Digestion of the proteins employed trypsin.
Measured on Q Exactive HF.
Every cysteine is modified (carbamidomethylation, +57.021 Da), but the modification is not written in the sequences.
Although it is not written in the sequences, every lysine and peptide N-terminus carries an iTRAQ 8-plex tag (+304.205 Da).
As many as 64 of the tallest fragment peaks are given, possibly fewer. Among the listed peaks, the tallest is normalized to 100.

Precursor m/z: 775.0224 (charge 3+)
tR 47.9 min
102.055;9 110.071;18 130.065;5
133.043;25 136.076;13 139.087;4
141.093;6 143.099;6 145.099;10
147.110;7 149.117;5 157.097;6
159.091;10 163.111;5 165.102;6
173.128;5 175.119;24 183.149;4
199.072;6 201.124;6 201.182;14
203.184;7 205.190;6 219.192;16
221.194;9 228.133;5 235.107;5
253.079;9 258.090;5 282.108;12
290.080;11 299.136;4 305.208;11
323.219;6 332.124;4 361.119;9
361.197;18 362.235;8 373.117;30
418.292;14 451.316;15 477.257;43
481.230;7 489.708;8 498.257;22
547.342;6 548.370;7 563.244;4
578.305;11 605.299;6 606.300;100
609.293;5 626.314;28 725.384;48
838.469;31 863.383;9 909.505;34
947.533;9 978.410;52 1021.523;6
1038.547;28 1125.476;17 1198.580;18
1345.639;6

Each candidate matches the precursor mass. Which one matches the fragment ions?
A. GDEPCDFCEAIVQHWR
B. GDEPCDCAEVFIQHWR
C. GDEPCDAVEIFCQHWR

Selected: A, GDEPCDFCEAIVQHWR.

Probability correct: 99%
Identified fragments: 102.06 Imm-E; 110.07 Imm-H; 133.04 Imm-C(cam); 159.09 Imm-W; 175.12 y_1; 228.13 internal VQ; 258.09 internal PC; 290.08 internal CE; 361.12 internal CEA; 361.20 y_2; 362.24 b_1; 373.12 internal PCD; 477.26 b_2; 481.23 y_3-NH3; 498.26 y_3; 578.31 a_3; 606.30 b_3; 609.29 y_4-NH3; 626.31 y_4; 725.38 y_5; 838.47 y_6; 863.38 b_5; 909.51 y_7; 978.41 b_6; 1021.52 y_8-NH3; 1038.55 y_8; 1125.48 b_7; 1198.58 y_9; 1345.64 y_10